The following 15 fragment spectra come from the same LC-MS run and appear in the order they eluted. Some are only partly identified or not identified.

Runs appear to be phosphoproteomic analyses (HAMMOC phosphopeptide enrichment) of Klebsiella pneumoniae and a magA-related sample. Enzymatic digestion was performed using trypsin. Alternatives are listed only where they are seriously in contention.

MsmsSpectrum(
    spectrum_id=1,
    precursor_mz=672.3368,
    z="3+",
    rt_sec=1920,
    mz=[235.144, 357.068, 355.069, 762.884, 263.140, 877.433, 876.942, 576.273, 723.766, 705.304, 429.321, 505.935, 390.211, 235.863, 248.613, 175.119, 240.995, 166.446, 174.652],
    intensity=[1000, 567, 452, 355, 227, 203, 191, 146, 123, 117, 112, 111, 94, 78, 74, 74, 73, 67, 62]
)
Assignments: 175.119 (y1) | 235.144 (a2) | 263.140 (b2) | 390.211 (y3) | 576.273 (y5) | 705.304 (y6) | 762.884 (y13 2+) | 876.942 (y15 2+)
Interpretation: YVEVHRPLSQTEGENTR [0.90]
Modifications: none; Calculated monoisotopic mass: 2013.9868 Da; Precursor error: +0.9 ppm; Matched intensity: 53%; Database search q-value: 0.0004; Precursor neutral mass: 2013.989 Da

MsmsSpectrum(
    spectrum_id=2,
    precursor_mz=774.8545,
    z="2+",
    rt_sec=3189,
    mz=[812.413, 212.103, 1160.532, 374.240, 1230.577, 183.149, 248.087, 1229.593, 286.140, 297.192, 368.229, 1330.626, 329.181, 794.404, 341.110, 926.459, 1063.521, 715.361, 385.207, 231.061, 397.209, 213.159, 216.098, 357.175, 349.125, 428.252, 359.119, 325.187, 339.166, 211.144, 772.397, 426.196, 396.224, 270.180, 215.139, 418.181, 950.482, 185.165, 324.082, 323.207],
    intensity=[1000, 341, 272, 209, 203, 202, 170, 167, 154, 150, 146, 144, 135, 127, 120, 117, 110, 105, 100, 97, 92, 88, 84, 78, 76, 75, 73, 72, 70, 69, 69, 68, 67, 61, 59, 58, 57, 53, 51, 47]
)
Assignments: 215.139 (a2) | 231.061 (y2-NH3) | 248.087 (y2) | 329.181 (a3) | 339.166 (b3-H2O) | 357.175 (b3) | 359.119 (y3-H2O) | 426.196 (b4-H2O)
Interpretation: EINSSDVSQLVEDN [0.60] or something else [0.40]
Precursor neutral mass: 1547.694 Da

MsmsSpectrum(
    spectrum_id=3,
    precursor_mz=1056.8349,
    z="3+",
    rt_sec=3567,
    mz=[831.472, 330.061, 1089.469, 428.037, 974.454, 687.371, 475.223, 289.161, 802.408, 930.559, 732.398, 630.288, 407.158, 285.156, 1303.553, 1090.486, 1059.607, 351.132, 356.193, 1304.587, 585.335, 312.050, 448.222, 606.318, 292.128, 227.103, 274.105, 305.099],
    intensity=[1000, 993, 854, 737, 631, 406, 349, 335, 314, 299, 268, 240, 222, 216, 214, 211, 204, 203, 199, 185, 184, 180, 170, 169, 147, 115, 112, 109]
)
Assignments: 289.161 (y2) | 292.128 (internal-YQ) | 407.158 (internal-YQD) | 475.223 (y4) | 585.335 (b5) | 687.371 (y6) | 732.398 (b6) | 802.408 (y7) | 831.472 (b7) | 930.559 (b8) | 974.454 (y9) | 1089.469 (y10) | 1303.553 (y12)
Interpretation: LRSEVFVVEQQC(+57.02)VYQDVDGDDLVGENR [0.90]
Modifications: carbamidomethylation on C12; Calculated monoisotopic mass: 3167.4830 Da; Precursor error: -0.0 ppm; Matched intensity: 56%; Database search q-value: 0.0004; Precursor neutral mass: 3167.483 Da

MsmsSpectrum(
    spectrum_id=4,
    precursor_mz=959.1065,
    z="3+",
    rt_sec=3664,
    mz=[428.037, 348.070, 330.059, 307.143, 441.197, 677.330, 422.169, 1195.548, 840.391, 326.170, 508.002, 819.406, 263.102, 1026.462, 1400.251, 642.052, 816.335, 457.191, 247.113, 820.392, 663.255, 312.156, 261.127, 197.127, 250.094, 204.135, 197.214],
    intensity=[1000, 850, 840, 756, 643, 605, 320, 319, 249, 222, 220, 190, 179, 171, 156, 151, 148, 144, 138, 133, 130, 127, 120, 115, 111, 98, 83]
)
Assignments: 261.127 (y4 2+) | 263.102 (b2) | 307.143 (y2) | 326.170 (internal-VEP) | 422.169 (y3) | 441.197 (internal-PVED) | 677.330 (y6) | 840.391 (y7)
Interpretation: FDETGASQIM(+15.99)VEPVEDVTAYGVVDC(+57.02)K [0.90]
Modifications: oxidation on M10 and carbamidomethylation on C25; Calculated monoisotopic mass: 2874.2939 Da; Precursor error: +1.3 ppm; Matched intensity: 38%; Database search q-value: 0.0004; Precursor neutral mass: 2874.298 Da

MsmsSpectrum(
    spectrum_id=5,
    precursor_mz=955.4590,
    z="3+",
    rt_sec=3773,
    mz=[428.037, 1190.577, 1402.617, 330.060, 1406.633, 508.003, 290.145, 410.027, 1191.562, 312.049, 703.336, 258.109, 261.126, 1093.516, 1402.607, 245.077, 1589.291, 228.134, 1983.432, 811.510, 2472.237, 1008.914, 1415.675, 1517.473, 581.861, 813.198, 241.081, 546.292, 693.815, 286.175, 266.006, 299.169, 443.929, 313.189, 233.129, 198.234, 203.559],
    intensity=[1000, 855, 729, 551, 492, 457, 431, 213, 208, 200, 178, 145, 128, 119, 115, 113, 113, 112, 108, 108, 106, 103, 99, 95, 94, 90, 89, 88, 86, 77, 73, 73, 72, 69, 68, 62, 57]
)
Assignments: 286.175 (b3) | 290.145 (y2) | 299.169 (internal-VQA) | 703.336 (y6) | 1093.516 (y9) | 1190.577 (y10) | 1406.633 (y12)
Interpretation: SVVQALGNAFGNYHSEPYVQLQGDDR [0.60] or something else [0.40]
Precursor neutral mass: 2863.355 Da

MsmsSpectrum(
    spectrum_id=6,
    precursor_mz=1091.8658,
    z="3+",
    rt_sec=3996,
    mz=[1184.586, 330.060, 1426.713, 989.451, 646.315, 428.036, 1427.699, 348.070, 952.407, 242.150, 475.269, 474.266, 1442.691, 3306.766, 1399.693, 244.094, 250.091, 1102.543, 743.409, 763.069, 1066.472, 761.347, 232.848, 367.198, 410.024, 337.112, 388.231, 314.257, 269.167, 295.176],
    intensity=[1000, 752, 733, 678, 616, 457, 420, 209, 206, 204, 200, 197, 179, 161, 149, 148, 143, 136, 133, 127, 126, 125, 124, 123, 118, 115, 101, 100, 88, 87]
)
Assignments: 242.150 (internal-IQ) | 244.094 (internal-DQ) | 474.266 (y4) | 646.315 (y6) | 761.347 (y7) | 989.451 (y9) | 1102.543 (y10) | 1184.586 (b10) | 1426.713 (b12)
Interpretation: LLLEREDEADLEIQNDQFIDLDGDGIER [0.90]
Modifications: none; Calculated monoisotopic mass: 3272.5685 Da; Precursor error: +2.2 ppm; Matched intensity: 48%; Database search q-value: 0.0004; Precursor neutral mass: 3272.576 Da

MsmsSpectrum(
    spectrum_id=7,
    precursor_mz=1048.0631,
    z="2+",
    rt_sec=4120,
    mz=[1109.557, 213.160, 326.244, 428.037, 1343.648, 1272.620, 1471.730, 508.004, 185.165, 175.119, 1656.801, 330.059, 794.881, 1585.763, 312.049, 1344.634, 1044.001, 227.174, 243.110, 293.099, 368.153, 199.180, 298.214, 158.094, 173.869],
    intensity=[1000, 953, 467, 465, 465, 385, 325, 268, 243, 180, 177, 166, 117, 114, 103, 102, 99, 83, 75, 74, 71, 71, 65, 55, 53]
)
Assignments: 158.094 (y1-NH3) | 175.119 (y1) | 185.165 (a2) | 199.180 (internal-II-CO) | 213.160 (b2) | 227.174 (internal-II) | 243.110 (internal-ANG) | 298.214 (internal-IIA) | 326.244 (b3) | 1109.557 (y10) | 1272.620 (y11) | 1343.648 (y12) | 1471.730 (y14) | 1585.763 (y15) | 1656.801 (y16)
Interpretation: IVIIANGAAYGSESLFNSLR [0.90]
Modifications: none; Calculated monoisotopic mass: 2094.1110 Da; Precursor error: +0.3 ppm; Matched intensity: 75%; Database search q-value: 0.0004; Precursor neutral mass: 2094.112 Da

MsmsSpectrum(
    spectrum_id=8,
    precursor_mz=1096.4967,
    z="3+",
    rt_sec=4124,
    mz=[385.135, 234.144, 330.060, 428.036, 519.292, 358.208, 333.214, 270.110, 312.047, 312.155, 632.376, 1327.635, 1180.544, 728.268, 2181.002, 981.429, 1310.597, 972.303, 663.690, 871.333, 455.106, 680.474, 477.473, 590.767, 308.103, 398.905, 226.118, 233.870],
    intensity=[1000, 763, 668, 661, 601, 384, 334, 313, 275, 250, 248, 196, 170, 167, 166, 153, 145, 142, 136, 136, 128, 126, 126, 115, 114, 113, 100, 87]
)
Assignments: 234.144 (y2) | 270.110 (internal-PGD) | 312.155 (internal-DVP) | 333.214 (y3) | 358.208 (b3) | 385.135 (internal-PGDD) | 519.292 (y4) | 632.376 (y5) | 1310.597 (b11-NH3)
Interpretation: TKQPEDWLDDVPGDDVEDEDDEIIWVSK [0.60] or something else [0.40]
Precursor neutral mass: 3286.468 Da

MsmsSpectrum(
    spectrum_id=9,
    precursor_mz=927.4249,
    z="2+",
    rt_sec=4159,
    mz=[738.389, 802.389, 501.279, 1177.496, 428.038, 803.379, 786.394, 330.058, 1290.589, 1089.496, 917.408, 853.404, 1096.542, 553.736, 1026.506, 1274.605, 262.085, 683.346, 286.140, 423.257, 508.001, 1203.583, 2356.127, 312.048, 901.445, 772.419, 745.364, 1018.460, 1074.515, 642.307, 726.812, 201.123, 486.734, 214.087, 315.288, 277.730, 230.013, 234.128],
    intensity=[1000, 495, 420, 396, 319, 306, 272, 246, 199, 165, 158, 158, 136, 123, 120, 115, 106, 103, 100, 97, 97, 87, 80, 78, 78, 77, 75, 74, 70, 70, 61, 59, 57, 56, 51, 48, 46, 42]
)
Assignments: 286.140 (b3) | 423.257 (y3) | 683.346 (y5) | 901.445 (y7) | 1203.583 (y10) | 1274.605 (y11)
Interpretation: AVDFM(+15.99)ASSQAFMEYLK [0.90]
Modifications: oxidation on M5; Calculated monoisotopic mass: 1852.8376 Da; Precursor error: -1.2 ppm; Matched intensity: 9%; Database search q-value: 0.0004; Precursor neutral mass: 1852.835 Da

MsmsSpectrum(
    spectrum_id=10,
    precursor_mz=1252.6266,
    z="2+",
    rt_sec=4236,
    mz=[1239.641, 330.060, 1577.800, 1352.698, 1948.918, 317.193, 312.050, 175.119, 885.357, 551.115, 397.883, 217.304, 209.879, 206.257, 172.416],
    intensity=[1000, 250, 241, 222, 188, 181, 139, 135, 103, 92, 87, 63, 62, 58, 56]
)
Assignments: 175.119 (y1) | 317.193 (y3) | 1239.641 (y11) | 1352.698 (y12)
Interpretation: AISDVADQQSHLSFEEFLAVAAR [0.60] or something else [0.40]
Precursor neutral mass: 2503.239 Da

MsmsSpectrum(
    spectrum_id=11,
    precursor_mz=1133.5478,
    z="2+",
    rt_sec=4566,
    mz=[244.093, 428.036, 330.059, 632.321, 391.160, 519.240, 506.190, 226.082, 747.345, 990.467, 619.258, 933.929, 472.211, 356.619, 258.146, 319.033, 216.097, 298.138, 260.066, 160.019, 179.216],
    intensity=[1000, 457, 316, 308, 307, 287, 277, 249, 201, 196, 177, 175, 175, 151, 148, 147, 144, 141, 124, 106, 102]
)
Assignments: 216.097 (a2) | 226.082 (b2-H2O) | 244.093 (b2) | 258.146 (y2-H2O) | 391.160 (b3) | 506.190 (b4) | 519.240 (y4) | 632.321 (y5) | 747.345 (y6) | 990.467 (y8)
Interpretation: NEFDLSSVTIGLGWDINEEK [0.90]
Modifications: none; Calculated monoisotopic mass: 2265.0801 Da; Precursor error: +0.4 ppm; Matched intensity: 60%; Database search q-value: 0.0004; Precursor neutral mass: 2265.081 Da

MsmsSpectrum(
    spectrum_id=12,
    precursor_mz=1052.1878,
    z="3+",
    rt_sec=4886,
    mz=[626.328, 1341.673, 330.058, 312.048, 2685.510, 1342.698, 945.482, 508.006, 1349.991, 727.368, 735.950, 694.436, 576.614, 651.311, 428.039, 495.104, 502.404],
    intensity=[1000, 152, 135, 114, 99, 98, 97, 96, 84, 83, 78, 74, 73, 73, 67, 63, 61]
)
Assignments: 626.328 (y5) | 727.368 (y6) | 945.482 (y8) | 1341.673 (y11)
Interpretation: EASDAEVQQALTSAINNAPIWFATPPQER [0.60] or something else [0.40]
Precursor neutral mass: 3153.542 Da

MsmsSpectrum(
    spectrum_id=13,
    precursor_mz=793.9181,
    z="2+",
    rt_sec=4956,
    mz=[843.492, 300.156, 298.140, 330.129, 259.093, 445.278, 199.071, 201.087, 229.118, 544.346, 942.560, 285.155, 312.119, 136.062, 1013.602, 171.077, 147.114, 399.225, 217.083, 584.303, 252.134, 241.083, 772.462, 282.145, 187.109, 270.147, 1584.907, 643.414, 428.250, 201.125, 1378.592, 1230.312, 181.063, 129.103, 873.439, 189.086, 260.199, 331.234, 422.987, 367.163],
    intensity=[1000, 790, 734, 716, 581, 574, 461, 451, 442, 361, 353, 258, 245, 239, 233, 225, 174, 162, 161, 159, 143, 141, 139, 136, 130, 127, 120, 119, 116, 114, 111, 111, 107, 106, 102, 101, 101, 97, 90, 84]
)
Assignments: 129.103 (y1-H2O) | 147.114 (y1) | 187.109 (internal-SV) | 189.086 (a2) | 199.071 (b2-H2O) | 201.087 (internal-EA) | 201.125 (internal-VE-CO) | 217.083 (b2) | 229.118 (internal-VE) | 241.083 (internal-EE-H2O) | 259.093 (internal-EE) | 260.199 (y2) | 282.145 (internal-EAV-H2O) | 285.155 (internal-VNA) | 298.140 (b3-H2O) | 300.156 (internal-EAV) | 312.119 (internal-EEA-H2O) | 330.129 (internal-EEA) | 331.234 (y3) | 399.225 (internal-VAEV) | 428.250 (y4-NH3) | 445.278 (y4) | 544.346 (y5) | 643.414 (y6) | 772.462 (y7) | 843.492 (y8) | 942.560 (y9) | 1013.602 (y10)
Interpretation: ESVEEAVAEVVNALK [0.99]
Modifications: none; Calculated monoisotopic mass: 1585.8199 Da; Precursor error: +1.1 ppm; Matched intensity: 85%; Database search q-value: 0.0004; Precursor neutral mass: 1585.822 Da

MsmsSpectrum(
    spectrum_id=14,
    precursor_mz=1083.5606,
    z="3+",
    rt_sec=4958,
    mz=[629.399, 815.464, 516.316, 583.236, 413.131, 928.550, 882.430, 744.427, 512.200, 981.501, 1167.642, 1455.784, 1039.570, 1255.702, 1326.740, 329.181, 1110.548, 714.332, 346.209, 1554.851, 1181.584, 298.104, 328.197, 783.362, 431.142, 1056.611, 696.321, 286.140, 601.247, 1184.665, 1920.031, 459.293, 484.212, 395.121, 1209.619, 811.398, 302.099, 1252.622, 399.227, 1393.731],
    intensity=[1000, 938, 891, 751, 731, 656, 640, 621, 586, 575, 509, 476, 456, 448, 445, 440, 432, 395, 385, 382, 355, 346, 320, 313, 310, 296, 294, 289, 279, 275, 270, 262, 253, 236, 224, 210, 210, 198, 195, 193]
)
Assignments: 286.140 (internal-DVA) | 298.104 (b3-H2O) | 302.099 (internal-GED) | 328.197 (y3-H2O) | 329.181 (y3-NH3) | 346.209 (y3) | 399.227 (y8-H2O 2+) | 413.131 (b4-H2O) | 431.142 (b4) | 459.293 (y4) | 512.200 (b5-H2O) | 516.316 (y5) | 583.236 (b6-H2O) | 601.247 (b6) | 629.399 (y6) | 696.321 (b7-H2O) | 714.332 (b7) | 744.427 (y7) | 815.464 (y8) | 928.550 (y9) | 1056.611 (y10) | 1167.642 (y11-NH3) | 1184.665 (y11) | 1255.702 (y12) | 1326.740 (y13) | 1455.784 (y14) | 1554.851 (y15) | 1920.031 (y18)
Interpretation: EGEDVALVATGSTVHEVVEAAQQLADLGIQAK [0.99]
Modifications: none; Calculated monoisotopic mass: 3247.6572 Da; Precursor error: +0.8 ppm; Matched intensity: 76%; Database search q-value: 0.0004; Precursor neutral mass: 3247.660 Da

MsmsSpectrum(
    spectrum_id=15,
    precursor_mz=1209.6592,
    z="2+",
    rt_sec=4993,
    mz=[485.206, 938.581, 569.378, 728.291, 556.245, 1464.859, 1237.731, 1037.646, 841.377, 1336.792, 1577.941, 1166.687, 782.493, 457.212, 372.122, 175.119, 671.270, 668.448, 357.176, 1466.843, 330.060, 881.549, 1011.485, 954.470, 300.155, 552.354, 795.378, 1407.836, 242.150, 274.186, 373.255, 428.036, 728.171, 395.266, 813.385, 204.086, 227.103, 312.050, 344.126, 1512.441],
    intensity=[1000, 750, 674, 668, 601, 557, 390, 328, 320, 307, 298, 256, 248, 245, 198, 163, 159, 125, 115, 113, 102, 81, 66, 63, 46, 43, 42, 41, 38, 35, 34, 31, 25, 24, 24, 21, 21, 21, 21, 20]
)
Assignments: 175.119 (y1) | 841.377 (y7) | 954.470 (y8) | 1464.859 (b13) | 1577.941 (b14)
Interpretation: VPVNLILVHARDHIM(+15.99)TSM(+15.99)LAR [0.60] or something else [0.40]
Precursor neutral mass: 2417.304 Da